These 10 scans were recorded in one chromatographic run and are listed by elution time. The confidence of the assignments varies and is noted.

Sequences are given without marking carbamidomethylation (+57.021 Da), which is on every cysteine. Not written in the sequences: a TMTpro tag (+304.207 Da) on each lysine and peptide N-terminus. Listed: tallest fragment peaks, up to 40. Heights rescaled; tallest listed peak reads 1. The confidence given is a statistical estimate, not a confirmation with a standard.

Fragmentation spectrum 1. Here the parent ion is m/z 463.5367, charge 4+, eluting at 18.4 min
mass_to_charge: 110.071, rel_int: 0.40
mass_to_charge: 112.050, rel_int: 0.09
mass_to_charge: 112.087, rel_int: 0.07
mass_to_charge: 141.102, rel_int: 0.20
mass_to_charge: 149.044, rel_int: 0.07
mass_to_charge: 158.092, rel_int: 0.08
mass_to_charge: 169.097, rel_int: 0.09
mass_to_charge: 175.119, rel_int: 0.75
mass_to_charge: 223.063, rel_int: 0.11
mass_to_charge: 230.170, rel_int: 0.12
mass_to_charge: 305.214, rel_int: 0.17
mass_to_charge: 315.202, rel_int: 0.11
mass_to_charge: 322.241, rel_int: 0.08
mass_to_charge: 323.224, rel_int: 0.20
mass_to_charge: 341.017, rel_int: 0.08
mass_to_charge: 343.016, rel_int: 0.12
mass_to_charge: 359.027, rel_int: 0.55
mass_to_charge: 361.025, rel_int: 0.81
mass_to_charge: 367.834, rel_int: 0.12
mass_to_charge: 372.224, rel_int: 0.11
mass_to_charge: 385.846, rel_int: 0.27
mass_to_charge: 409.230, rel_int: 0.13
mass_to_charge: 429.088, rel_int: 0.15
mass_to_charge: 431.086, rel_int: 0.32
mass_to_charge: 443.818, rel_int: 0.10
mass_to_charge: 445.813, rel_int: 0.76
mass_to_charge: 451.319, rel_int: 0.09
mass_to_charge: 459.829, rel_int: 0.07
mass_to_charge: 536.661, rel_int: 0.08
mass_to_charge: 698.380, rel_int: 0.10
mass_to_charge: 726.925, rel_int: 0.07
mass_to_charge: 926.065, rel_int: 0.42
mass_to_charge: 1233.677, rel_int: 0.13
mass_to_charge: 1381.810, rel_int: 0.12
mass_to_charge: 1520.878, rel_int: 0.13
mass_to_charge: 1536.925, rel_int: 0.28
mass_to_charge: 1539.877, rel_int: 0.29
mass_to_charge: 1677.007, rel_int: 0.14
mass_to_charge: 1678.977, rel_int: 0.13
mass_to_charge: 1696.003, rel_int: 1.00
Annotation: none made
Possible sequences: no reliable match

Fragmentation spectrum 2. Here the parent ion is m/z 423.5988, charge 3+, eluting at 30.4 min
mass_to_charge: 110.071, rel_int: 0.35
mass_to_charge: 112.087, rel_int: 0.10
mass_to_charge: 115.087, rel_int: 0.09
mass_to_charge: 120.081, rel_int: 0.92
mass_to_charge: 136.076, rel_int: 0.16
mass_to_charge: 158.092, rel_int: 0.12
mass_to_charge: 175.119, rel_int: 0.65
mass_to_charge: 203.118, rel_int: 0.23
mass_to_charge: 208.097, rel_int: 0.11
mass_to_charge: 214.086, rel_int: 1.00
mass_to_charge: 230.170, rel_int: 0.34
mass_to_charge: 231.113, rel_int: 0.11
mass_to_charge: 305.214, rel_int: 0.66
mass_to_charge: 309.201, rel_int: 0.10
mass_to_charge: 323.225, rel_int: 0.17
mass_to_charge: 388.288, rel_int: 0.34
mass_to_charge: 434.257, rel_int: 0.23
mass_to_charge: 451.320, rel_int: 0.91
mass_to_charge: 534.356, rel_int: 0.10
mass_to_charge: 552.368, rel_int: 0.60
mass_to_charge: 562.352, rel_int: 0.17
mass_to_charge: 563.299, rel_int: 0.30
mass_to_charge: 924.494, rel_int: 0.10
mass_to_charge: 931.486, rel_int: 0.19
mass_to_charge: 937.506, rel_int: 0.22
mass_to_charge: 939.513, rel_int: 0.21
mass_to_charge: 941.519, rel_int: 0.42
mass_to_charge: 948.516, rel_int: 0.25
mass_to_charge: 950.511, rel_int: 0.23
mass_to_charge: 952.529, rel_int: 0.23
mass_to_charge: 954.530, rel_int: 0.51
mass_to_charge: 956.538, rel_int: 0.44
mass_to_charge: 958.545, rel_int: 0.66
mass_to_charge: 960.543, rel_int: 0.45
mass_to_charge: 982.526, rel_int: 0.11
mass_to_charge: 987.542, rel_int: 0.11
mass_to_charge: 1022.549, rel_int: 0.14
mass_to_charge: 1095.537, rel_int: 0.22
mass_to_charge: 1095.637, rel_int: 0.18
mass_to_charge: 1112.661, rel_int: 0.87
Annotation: none made
Possible sequences: unidentified

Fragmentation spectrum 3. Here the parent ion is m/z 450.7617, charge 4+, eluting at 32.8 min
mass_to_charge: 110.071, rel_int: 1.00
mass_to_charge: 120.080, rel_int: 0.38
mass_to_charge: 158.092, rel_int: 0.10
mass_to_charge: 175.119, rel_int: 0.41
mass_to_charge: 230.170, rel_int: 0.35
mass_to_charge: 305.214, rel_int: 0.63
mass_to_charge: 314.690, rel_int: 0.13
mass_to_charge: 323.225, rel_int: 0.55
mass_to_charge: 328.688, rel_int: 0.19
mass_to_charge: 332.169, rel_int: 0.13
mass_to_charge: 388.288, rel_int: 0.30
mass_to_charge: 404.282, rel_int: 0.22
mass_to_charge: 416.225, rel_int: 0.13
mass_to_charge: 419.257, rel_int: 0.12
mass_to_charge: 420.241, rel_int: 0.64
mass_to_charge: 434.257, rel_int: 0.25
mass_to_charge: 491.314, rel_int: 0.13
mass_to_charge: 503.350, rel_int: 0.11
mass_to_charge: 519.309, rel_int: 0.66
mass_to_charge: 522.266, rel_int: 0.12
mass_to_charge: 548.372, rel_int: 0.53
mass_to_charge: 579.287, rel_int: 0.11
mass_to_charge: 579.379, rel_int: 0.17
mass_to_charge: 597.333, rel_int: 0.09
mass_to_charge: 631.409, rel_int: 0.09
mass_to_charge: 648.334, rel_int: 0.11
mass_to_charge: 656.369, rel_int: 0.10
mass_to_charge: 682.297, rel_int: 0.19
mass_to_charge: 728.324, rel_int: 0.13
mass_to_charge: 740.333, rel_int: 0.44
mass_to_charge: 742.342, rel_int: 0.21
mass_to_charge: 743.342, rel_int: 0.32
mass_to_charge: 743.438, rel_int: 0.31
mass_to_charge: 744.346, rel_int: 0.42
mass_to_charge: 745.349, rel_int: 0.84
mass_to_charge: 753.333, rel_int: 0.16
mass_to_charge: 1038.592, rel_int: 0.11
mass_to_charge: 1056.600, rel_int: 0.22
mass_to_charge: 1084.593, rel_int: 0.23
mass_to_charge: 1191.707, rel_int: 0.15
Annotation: none made
Possible sequences: unidentified

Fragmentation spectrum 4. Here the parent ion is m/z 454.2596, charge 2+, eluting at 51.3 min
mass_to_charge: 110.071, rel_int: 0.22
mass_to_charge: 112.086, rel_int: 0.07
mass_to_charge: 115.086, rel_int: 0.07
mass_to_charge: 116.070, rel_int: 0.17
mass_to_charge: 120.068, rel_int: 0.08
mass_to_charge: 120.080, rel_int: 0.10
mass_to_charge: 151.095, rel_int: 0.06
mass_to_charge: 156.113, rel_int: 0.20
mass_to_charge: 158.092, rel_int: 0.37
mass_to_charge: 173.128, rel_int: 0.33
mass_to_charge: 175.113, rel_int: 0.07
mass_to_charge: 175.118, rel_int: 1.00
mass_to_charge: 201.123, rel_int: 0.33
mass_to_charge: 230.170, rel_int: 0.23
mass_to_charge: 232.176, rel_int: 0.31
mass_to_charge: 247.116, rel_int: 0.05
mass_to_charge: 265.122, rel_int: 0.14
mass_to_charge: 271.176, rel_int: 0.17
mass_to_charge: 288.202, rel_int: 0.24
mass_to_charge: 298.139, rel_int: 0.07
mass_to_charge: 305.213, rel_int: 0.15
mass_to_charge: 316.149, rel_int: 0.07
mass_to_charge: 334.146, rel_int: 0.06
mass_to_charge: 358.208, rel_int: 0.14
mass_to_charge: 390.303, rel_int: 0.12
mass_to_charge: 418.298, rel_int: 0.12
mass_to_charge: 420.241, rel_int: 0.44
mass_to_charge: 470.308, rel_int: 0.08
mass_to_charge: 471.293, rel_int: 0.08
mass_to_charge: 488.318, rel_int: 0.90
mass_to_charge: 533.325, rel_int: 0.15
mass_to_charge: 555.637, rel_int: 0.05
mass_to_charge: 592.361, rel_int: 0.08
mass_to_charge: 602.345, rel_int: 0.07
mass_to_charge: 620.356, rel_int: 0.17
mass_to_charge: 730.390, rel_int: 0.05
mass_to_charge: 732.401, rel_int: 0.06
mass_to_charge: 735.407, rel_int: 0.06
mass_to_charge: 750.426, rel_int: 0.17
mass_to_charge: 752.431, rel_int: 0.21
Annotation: none made
Possible sequences: unidentified

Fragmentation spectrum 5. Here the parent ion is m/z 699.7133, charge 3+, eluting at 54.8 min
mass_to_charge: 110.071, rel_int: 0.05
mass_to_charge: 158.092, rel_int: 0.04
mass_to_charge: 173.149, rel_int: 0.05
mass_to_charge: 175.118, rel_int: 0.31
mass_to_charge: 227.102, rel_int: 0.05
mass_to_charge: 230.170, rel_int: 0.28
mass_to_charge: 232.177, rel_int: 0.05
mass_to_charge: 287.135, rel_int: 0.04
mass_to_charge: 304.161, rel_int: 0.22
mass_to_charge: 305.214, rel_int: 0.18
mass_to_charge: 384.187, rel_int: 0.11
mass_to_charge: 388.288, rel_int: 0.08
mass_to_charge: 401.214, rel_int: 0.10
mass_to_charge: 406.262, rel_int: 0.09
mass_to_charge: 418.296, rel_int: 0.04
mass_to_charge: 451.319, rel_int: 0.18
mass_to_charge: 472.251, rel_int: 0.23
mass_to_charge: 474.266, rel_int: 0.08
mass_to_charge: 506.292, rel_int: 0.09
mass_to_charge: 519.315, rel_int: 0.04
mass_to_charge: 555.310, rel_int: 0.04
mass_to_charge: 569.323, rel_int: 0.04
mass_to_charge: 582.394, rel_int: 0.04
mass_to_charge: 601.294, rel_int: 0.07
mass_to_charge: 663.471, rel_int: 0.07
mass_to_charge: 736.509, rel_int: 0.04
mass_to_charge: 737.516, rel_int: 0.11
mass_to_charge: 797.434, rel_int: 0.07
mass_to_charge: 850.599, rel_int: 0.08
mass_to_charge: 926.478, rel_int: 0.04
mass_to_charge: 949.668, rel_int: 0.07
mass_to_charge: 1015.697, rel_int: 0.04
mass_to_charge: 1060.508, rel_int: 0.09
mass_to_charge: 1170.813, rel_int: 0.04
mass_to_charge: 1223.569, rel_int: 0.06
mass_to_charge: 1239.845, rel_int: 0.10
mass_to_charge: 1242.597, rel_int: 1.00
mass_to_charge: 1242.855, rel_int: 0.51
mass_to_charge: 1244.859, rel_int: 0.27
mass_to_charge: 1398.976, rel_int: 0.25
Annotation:
175.118  y1 +R
304.161  y2 +E
474.266  y4 +VA
1060.508  y10
737.516  b1 +K
519.315  b4(2+) +GQD
158.092  y1-NH3
287.135  y2-NH3
305.214  cleaved tag
Possible sequences:
- KGQDGSVPMDVAER	probable

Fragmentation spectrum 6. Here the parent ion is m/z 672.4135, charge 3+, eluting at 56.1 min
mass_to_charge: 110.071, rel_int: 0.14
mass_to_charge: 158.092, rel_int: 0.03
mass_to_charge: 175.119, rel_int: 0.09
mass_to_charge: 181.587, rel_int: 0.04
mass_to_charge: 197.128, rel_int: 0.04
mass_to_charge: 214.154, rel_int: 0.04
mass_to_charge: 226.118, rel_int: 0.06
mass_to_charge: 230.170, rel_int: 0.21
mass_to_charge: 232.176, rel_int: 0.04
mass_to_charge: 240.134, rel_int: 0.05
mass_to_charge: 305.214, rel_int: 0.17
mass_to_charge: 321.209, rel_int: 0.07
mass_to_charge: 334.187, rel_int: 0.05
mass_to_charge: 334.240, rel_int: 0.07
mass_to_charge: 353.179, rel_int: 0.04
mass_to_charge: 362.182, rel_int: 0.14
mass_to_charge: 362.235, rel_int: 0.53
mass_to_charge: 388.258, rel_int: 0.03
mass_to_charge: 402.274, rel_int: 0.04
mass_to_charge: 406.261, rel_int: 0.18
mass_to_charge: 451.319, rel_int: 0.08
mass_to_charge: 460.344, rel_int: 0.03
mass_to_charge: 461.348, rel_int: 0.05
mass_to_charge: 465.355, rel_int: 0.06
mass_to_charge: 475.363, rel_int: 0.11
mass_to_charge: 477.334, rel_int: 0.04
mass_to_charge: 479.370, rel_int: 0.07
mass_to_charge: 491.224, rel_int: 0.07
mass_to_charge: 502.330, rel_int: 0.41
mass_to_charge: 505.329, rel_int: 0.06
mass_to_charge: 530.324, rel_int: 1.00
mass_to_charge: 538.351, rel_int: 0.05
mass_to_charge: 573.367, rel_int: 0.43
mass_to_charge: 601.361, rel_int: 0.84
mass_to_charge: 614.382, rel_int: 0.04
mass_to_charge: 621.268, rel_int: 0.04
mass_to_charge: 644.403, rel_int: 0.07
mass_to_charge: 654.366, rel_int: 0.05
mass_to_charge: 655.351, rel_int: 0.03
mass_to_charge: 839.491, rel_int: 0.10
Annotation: none made
Possible sequences: unknown

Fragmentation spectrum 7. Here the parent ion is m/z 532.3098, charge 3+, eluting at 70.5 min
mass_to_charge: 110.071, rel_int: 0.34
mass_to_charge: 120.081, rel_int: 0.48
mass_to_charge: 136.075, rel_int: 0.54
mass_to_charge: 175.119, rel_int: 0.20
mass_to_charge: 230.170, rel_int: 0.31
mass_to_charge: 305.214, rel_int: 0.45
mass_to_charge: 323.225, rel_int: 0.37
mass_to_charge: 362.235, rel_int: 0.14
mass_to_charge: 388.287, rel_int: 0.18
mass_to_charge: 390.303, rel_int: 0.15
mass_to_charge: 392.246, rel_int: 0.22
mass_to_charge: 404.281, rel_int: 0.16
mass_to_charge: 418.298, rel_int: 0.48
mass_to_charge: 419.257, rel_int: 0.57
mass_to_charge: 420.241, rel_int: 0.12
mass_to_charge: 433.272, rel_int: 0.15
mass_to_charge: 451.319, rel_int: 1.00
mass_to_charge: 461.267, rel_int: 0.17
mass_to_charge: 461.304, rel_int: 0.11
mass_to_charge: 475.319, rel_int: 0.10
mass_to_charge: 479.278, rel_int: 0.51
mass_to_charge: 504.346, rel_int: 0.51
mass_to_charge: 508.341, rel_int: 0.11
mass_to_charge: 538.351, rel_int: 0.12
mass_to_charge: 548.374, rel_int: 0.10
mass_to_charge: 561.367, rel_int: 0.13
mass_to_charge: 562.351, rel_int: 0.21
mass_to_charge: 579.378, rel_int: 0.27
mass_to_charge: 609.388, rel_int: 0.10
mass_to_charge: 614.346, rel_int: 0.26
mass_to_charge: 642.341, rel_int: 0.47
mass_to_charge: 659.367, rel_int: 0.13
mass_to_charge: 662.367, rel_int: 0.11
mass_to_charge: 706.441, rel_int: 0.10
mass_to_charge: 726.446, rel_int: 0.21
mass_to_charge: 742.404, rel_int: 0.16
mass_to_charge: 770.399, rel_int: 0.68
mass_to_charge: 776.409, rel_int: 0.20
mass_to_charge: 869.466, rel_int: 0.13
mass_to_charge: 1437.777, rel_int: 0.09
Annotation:
451.319  y1 +K
579.378  y2 +Q
726.446  y3 +F
392.246  b1 +S
479.278  b2 +S
642.341  b3 +Y
770.399  b4 +Q
869.466  b5 +V
561.367  y2-H2O
562.351  y2-NH3
461.267  b2-H2O
614.346  a3
742.404  a4
120.081  imm(F)
136.075  imm(Y)
305.214  cleaved tag
Possible sequences:
- SSYQVFQK	probable

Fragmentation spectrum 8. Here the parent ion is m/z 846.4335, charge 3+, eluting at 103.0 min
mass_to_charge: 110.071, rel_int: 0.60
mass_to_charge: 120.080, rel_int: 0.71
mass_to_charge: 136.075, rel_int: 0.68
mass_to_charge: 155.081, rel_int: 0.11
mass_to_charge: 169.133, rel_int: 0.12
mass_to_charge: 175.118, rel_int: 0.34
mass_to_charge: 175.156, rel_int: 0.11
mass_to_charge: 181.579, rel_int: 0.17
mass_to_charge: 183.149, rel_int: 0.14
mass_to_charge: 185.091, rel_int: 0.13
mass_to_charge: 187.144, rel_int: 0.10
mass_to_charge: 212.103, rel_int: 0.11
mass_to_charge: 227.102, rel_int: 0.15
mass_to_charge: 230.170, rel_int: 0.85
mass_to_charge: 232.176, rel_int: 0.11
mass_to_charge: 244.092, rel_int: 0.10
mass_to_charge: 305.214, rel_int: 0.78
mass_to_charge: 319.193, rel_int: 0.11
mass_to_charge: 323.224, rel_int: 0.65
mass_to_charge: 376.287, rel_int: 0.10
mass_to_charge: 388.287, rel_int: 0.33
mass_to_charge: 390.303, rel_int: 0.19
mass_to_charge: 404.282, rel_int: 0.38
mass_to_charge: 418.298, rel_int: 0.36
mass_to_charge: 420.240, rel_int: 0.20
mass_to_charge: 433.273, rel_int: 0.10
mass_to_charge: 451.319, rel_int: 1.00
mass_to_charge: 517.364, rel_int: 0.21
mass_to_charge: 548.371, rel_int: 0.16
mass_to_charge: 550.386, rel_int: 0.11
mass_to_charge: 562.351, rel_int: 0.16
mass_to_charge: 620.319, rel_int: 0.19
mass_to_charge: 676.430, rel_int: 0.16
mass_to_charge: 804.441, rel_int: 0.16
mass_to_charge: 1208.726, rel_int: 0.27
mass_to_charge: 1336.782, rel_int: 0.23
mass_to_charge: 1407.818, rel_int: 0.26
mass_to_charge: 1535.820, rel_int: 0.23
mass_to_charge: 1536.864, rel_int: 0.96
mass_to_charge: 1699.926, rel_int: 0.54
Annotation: none made
Possible sequences: unidentified

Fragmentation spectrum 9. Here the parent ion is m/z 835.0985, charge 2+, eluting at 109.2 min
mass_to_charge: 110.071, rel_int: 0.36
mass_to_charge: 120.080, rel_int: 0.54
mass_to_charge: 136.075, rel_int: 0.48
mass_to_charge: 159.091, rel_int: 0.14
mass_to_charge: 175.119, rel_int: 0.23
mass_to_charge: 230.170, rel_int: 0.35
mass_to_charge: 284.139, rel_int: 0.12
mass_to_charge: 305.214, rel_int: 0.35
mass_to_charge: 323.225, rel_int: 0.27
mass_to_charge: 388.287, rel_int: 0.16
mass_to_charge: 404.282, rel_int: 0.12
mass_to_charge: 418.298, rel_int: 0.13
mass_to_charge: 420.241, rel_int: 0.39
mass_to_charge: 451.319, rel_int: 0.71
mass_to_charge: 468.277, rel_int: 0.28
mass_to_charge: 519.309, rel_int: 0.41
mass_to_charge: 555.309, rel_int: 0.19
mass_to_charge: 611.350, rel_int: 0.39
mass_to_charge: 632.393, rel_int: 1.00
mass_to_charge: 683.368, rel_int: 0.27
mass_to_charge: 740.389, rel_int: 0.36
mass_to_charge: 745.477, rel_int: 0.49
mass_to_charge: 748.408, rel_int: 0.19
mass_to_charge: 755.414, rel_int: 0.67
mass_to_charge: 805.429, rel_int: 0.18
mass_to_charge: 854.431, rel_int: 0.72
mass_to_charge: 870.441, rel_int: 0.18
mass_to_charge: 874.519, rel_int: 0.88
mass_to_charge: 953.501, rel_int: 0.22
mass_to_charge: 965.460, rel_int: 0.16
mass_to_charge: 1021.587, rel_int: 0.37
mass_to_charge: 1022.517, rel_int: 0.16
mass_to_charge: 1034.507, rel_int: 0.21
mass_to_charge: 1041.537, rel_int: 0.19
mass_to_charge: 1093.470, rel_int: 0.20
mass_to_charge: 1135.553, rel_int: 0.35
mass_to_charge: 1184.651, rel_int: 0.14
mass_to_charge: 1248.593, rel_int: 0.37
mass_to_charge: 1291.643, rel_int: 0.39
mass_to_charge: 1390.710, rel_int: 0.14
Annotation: none made
Possible sequences: no reliable match
Part of the spectrum fits: DVLIEFYAPWCGHCK [z=3] - y1 451.319, b2 519.309, y2 611.350, b3 632.393, b4 745.477, y3 748.408, y4 805.429, b5 874.519, y5 965.460, b6 1021.587, b7 1184.651, y7 1248.593

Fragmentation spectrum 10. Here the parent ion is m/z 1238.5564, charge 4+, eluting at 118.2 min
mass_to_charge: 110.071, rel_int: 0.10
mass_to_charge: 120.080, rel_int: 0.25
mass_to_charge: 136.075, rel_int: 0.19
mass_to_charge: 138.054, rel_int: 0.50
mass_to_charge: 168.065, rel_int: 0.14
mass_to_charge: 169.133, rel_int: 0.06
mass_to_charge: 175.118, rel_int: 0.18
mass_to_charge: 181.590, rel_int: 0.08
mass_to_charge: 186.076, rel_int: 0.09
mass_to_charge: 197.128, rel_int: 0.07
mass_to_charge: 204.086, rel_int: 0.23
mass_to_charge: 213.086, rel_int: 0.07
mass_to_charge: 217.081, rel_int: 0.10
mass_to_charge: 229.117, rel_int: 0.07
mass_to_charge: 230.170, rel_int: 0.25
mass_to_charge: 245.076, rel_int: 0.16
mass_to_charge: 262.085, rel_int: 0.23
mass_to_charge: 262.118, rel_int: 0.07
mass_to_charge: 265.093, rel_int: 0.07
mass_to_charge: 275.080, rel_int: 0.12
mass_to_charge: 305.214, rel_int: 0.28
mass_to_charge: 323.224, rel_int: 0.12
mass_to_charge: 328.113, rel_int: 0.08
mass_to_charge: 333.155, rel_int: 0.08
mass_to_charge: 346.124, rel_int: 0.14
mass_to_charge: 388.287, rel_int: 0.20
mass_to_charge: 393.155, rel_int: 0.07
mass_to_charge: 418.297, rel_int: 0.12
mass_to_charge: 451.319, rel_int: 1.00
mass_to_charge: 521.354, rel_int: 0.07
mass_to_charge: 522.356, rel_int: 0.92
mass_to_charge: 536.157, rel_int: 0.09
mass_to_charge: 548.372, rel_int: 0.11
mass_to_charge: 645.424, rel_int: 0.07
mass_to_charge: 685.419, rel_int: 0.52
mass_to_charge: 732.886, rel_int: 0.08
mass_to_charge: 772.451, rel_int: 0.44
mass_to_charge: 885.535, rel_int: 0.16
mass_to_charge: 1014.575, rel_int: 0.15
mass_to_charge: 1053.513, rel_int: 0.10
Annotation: none made
Possible sequences: unassigned

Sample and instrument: Biological source: Mus musculus. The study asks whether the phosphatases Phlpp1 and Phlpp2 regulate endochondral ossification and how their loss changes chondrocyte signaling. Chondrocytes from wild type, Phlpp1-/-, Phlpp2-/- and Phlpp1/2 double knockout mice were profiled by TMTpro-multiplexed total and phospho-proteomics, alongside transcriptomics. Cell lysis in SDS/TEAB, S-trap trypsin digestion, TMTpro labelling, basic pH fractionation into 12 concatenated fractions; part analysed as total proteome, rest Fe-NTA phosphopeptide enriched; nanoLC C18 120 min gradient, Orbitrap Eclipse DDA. Sample conditions: material: chondrocytes; extract: total protein (unenriched); fraction: 01. Proteolysis: trypsin.